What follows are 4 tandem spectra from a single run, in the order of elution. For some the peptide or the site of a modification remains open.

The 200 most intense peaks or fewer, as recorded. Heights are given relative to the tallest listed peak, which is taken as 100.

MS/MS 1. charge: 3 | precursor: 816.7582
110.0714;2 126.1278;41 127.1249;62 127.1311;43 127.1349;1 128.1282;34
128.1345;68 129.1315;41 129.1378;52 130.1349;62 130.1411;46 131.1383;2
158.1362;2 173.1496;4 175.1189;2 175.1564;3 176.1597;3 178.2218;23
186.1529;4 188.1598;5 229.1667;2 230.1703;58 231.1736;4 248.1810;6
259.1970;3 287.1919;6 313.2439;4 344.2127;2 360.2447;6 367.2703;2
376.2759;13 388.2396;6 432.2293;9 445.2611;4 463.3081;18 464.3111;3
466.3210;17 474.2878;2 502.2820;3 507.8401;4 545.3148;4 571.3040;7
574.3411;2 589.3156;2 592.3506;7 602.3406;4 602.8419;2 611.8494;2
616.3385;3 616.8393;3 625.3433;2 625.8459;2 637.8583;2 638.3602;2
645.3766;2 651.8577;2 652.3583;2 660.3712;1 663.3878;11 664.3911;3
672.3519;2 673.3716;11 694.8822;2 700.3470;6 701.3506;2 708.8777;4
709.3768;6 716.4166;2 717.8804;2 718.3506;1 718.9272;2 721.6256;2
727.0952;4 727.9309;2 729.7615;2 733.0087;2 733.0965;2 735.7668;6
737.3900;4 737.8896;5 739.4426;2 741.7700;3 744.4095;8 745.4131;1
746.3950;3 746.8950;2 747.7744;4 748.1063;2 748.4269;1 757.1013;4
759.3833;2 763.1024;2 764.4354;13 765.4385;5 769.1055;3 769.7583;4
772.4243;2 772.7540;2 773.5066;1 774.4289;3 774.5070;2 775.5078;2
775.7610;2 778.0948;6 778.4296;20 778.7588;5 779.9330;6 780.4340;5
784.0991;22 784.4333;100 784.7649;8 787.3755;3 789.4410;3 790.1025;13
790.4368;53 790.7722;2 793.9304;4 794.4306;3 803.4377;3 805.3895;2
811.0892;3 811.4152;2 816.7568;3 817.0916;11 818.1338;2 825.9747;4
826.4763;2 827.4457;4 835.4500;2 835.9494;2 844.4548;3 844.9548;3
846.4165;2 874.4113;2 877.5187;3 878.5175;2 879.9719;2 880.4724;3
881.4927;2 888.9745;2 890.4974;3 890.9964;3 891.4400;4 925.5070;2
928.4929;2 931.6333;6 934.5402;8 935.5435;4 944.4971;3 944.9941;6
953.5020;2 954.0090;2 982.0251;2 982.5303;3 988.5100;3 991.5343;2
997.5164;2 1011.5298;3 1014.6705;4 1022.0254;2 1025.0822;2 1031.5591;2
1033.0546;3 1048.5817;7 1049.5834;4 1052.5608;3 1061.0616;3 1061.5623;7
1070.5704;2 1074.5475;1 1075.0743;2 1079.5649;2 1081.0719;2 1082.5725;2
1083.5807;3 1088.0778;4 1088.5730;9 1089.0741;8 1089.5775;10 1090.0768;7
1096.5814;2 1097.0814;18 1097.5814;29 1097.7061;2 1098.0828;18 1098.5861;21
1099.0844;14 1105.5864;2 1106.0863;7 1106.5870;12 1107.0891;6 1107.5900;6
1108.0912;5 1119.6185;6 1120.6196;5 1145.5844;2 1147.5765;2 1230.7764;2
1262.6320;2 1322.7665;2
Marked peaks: 128.13 tag reporter, 127.12 tag reporter, 130.13 tag reporter, 230.17 whole tag, 129.14 tag reporter, 130.14 tag reporter, 127.13 tag reporter, 129.13 tag reporter, 126.13 tag reporter, 128.13 tag reporter, 784.10 prec-H3PO4^3, 463.31 y2, 764.44 y5, 376.28 y1, 663.39 y4, 934.54 y7, 592.35 y3, 571.30 b5-H3PO4, 1048.58 y8, 1119.62 y9, 944.99 b16-H3PO4^2 13C, 388.24 b2, 287.19 b1, 360.24 a2, 709.38 b11-H3PO4^2 13C, 700.35 b6-H3PO4, 737.89 b12-H3PO4^2 13C, 1120.62 y9 13C, 765.44 y5 13C, 793.93 b13-H3PO4^2, 737.39 b12-H3PO4^2, 708.88 b11-H3PO4^2, 1049.58 y8 13C, 231.17 whole tag 13C, 825.97 y12^2, 445.26 b3, 935.54 y7 13C, 982.53 y16-H3PO4^2 13C, 464.31 y2 13C, 891.00 y13^2 13C, 259.20 a1, 844.95 b14-H3PO4^2 13C, 502.28 b4, 844.45 b14-H3PO4^2, 664.39 y4 13C, 877.52 y6, 890.50 y13^2, 944.50 b16-H3PO4^2, 616.84 b9-H3PO4^2 13C, 880.47 b15-H3PO4^2 13C, 616.34 b9-H3PO4^2, 816.76 prec^3, 787.38 b7-H3PO4, 794.43 b13-H3PO4^2 13C, 811.09 prec-NH3^3, 652.36 b10-H3PO4^2 13C, 826.48 y12^2 13C, 574.34 y3-H2O, 131.14 tag reporter, 651.86 b10-H3PO4^2, 878.52 y6 13C, 474.29 a4, 645.38 y4-H2O, 701.35 b6-H3PO4 13C, 1031.56 y8-NH3, 982.03 y16-H3PO4^2, 881.49 y13-H2O^2, 879.97 b15-H3PO4^2, 874.41 b8-H3PO4, 127.13 tag reporter
Candidates:
1. [TMT6plex]-GTGGS[Phospho]ESSK[TMT6plex]ANGLTAESK[TMT6plex] - 98%
Elemental formula: C90[13C]12H174N24[15N]3O39P; Calculated mass: 2447.2513 Da; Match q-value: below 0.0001; Measured neutral mass: 2447.253 Da

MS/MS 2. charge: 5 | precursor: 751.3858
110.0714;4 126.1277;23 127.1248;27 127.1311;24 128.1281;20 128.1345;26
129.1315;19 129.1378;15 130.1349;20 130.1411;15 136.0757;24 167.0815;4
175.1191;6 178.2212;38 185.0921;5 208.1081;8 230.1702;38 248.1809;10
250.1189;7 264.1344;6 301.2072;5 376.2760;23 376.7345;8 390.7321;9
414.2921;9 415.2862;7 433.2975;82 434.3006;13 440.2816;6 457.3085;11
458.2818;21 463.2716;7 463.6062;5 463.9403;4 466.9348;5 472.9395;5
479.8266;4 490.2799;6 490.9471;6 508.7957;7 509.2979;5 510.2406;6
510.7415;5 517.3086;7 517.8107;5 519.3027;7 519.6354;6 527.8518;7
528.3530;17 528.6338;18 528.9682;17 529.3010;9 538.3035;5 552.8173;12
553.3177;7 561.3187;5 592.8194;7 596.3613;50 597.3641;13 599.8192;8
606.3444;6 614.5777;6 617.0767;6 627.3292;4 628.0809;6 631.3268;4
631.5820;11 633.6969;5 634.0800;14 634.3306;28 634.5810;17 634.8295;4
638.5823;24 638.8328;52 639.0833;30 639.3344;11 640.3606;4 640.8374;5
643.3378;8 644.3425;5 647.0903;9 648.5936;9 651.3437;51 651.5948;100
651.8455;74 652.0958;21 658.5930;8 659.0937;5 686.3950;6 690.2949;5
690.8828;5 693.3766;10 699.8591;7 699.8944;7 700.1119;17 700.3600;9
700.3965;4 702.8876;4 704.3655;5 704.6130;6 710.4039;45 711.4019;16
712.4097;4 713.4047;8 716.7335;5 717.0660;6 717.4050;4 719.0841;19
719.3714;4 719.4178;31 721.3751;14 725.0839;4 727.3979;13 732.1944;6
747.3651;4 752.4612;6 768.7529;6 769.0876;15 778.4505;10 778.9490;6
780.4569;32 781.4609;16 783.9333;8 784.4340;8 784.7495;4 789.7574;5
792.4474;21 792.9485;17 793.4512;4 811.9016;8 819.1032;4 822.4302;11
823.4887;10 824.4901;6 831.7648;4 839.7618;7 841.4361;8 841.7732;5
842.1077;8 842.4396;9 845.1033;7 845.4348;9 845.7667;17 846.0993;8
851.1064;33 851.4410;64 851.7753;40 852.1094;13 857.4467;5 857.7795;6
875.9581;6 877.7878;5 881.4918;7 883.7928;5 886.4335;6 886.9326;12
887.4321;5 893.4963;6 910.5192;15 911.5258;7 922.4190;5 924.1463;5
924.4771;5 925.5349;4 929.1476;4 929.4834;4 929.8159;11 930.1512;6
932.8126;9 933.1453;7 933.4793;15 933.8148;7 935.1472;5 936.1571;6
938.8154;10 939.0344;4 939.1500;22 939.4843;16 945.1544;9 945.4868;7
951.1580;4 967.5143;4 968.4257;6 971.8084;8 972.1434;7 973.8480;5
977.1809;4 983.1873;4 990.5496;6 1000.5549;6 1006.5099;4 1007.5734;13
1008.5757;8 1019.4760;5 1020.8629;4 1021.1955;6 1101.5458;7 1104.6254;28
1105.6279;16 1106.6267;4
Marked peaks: 433.30 y2, 596.36 y3, 710.40 y4, 230.17 whole tag, 780.46 b5, 1104.63 y8, 127.12 tag reporter, 128.13 tag reporter, 127.13 tag reporter, 136.08 imm(Y), 376.28 y1, 126.13 tag reporter, 792.45 b13^2, 130.13 tag reporter, 128.13 tag reporter, 129.13 tag reporter, 528.63 b13^3, 792.95 b13^2 13C, 528.97 b13^3 13C, 711.40 y4 13C, 1105.63 y8 13C, 781.46 b5 13C, 130.14 tag reporter, 129.14 tag reporter, 910.52 y6, 597.36 y3 13C, 1007.57 y7, 434.30 y2 13C, 552.82 y8^2, 457.31 b2, 693.38 y4-NH3, 823.49 y5, 529.30 b13^3 13C2, 390.73 b5^2, 783.93 b13-NH3^2, 784.43 b13-NH3^2 13C, 1008.58 y7 13C, 415.29 y2-H2O, 553.32 y8^2 13C, 508.80 b7-NH3^2, 517.31 b7^2, 911.53 y6 13C, 699.89 b11-NH3^2, 893.50 y6-NH3, 440.28 b2-NH3, 990.55 y7-NH3, 752.46 a5, 717.07 b18^3 13C, 824.49 y5 13C, 301.21 b1, 509.30 b7-NH3^2 13C, 517.81 b7^2 13C, 716.73 b18^3, 717.41 b18^3 13C2, 712.41 y4 13C2, 1106.63 y8 13C2, 700.40 b11-NH3^2 13C, 939.03 b16^2, 793.45 b13^2 13C2
Candidates:
1. [TMT6plex]-ARPPEPRPPSTPAPPVRDSC[Carbamidomethyl]SS[Phospho]PPSLNYGK[TMT6plex] - 55%
2. [TMT6plex]-ARPPEPRPPSTPAPPVRDS[Phospho]C[Carbamidomethyl]SSPPSLNYGK[TMT6plex] - 15%
3. [TMT6plex]-ARPPEPRPPSTPAPPVRDSC[Carbamidomethyl]S[Phospho]SPPSLNYGK[TMT6plex] - 15%
Protein: Protein Shroom2 (Shroom2, A2ALU4); Protein positions: 1144-1173; Measured neutral mass: 3751.893 Da

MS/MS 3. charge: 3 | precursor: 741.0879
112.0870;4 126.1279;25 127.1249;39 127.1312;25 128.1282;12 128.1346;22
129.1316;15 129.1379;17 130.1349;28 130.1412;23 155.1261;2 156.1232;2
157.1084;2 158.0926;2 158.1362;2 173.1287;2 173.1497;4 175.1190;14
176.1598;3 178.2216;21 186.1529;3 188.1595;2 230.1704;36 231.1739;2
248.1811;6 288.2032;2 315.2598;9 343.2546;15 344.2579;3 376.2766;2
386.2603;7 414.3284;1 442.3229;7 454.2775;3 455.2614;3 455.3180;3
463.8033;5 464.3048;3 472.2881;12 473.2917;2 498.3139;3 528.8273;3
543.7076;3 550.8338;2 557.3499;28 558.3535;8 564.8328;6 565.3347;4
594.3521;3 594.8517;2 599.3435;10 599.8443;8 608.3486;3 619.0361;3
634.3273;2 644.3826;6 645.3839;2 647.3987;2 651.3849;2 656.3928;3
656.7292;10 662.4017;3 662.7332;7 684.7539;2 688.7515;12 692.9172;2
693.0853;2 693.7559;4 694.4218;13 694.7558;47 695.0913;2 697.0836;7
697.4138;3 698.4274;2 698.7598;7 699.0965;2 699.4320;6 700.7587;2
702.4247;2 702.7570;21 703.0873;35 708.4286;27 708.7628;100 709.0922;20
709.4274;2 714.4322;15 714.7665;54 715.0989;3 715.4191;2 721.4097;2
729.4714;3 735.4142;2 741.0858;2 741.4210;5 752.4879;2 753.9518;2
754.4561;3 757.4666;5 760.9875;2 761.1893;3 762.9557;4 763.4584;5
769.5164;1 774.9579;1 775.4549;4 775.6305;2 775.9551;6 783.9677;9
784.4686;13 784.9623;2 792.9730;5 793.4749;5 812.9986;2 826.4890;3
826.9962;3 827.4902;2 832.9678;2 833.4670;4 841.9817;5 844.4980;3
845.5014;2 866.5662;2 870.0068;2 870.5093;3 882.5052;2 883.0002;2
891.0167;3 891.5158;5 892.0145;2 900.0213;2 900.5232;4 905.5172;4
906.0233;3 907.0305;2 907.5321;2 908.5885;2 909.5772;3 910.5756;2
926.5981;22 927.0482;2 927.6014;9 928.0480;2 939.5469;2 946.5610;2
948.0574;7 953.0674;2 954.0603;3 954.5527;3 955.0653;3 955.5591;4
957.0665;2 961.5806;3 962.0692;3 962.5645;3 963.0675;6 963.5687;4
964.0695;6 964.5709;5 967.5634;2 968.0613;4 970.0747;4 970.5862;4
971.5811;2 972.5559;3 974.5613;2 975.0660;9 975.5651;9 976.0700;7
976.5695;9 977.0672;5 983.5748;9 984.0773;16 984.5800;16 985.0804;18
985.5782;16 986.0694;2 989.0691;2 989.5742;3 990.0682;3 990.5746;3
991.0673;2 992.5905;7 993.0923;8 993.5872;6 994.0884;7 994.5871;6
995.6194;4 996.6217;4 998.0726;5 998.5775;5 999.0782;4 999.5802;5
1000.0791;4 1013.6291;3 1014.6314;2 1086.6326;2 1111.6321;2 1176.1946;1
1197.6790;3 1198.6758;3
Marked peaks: 127.12 tag reporter, 230.17 whole tag, 557.35 b3, 130.13 tag reporter, 708.43 prec-H3PO4^3, 127.13 tag reporter, 126.13 tag reporter, 130.14 tag reporter, 926.60 y6, 128.13 tag reporter, 129.14 tag reporter, 129.13 tag reporter, 343.25 b1, 175.12 y1, 784.47 y12-H3PO4^2 13C, 128.13 tag reporter, 472.29 y4, 599.34 b9-H3PO4^2, 783.97 y12-H3PO4^2, 315.26 a1, 927.60 y6 13C, 599.84 b9-H3PO4^2 13C, 558.35 b3 13C, 442.32 b2, 644.38 b4, 564.83 b8^2, 891.52 y14-H3PO4^2 13C, 463.80 y6^2, 757.47 b5, 995.62 y7-H3PO4, 996.62 y7-H3PO4 13C, 565.33 b8^2 13C, 112.09 imm(R-NH3), 1197.68 b9-H3PO4, 844.50 b6, 454.28 y4-H2O, 464.30 y6^2 13C, 972.56 b7, 891.02 y14-H3PO4^2, 498.31 y7-H3PO4^2, 455.26 y4-NH3, 729.47 a5, 909.58 y6-NH3, 826.49 b6-H2O, 344.26 b1 13C, 1198.68 b9-H3PO4 13C, 645.38 b4 13C, 231.17 whole tag 13C, 827.49 b6-H2O 13C, 473.29 y4 13C, 892.01 y14-H3PO4^2 13C2, 735.41 prec-NH3^3, 158.09 y1-NH3, 288.20 y2, 910.58 y6-NH3 13C, 845.50 b6 13C, 157.11 y1-H2O, 741.09 prec^3, 752.49 int PK[TMT6plex]PSL, 908.59 y6-H2O, 1111.63 b8-NH3, 414.33 a2
Candidates:
1. [TMT6plex]-LVDSLSQRS[Phospho]PK[TMT6plex]PSLR - 99%
Elemental formula: C88[13C]8H168N25[15N]2O30P; Calculated mass: 2220.2397 Da; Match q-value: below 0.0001; Protein: Septin-9 (Septin9, Q80UG5); Protein positions: 77-91; Measured neutral mass: 2220.242 Da

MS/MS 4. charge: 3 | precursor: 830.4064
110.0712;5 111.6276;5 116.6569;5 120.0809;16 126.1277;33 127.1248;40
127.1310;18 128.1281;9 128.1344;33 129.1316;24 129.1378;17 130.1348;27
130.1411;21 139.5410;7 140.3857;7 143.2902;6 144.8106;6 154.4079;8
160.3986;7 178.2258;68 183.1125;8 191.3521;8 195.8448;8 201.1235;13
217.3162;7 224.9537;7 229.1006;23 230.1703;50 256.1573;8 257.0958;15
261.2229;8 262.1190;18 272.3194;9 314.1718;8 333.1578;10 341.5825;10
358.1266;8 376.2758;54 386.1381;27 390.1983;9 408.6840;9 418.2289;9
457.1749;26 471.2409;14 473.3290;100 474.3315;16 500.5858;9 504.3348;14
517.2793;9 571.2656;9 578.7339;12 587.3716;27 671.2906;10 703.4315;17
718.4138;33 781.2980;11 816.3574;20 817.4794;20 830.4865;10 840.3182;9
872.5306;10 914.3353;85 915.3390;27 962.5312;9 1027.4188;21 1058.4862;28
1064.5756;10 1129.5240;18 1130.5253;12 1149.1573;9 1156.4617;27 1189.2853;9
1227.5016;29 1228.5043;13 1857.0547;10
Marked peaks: 473.33 y2, 914.34 b6, 376.28 y1, 230.17 whole tag, 127.12 tag reporter, 126.13 tag reporter, 718.41 y4, 128.13 tag reporter, 1227.50 b9, 1058.49 b8-H3PO4, 587.37 y3, 130.13 tag reporter, 915.34 b6 13C, 1156.46 b8, 129.13 tag reporter, 130.14 tag reporter, 1027.42 b7, 817.48 y5, 816.36 b6-H3PO4, 262.12 int FN, 127.13 tag reporter, 1129.52 b9-H3PO4, 129.14 tag reporter, 474.33 y2 13C, 120.08 imm(F), 471.24 b3-H3PO4, 1228.50 b9 13C, 1130.53 b9-H3PO4 13C, 781.30 b5-H2O, 333.16 int FNA, 128.13 tag reporter, 314.17 int LEA
Candidates:
1. [TMT6plex]-GDS[Phospho]ETDLEALFNAVMNPK[TMT6plex] - 98%
Elemental formula: C99[13C]8H172N23[15N]2O38PS; Calculated mass: 2488.1963 Da; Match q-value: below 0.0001; Protein: Transcriptional coactivator YAP1 (Yap1, P46938); Protein positions: 44-61; Measured neutral mass: 2488.197 Da

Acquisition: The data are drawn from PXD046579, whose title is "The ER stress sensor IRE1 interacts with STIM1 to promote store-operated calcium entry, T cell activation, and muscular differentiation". The material is from Mus musculus. The sample: strain: mouse embryonic fibroblasts; material: cells; medium: 25 mM glucose medium; extract: Fe-NTA phosphopeptide enrichment; mixed genotypes: IRE1 knockout and IRE1 knockout with IRE1-HA re-expression. Protease for the digest: trypsin. Setup: Orbitrap Fusion Lumos, HCD.